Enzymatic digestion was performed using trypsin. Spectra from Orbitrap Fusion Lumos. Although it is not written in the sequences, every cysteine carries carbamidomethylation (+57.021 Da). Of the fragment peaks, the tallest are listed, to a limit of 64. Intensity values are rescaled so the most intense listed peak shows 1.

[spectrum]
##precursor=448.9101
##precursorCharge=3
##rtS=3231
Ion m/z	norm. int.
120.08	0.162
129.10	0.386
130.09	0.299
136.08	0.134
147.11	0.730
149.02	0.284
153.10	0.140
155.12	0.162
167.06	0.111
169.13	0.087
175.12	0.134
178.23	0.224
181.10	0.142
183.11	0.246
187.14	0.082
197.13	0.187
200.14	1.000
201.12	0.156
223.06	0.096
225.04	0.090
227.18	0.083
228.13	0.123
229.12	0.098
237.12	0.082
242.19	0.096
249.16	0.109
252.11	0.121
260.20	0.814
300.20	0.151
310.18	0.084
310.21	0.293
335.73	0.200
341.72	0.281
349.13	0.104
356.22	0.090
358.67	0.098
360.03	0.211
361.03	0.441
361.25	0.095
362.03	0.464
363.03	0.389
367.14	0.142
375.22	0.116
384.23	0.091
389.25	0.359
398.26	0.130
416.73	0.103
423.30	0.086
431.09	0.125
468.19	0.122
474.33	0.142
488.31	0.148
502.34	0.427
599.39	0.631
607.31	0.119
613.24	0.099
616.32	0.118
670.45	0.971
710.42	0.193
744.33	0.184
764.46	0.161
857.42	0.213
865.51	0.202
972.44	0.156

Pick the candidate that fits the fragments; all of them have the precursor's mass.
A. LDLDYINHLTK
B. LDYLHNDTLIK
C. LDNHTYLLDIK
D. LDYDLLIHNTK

C, peptide LDNHTYLLDIK. A count of matched b and y ions gives 4 for A, 7 for B, 10 for C and 3 for D.

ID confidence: 99%
Labelled peaks: y1-H2O 129.10, y1-NH3 130.09, imm. Y 136.08, y1 147.11, a2 201.12, b2 229.12, y2-H2O 242.19, y2 260.20, int DNH 367.14, y3 375.22, int DNHT 468.19, y4 488.31, y10-H2O 2+ 607.31, y10 2+ 616.32, b6 744.33, y6 764.46, b7 857.42, y7 865.51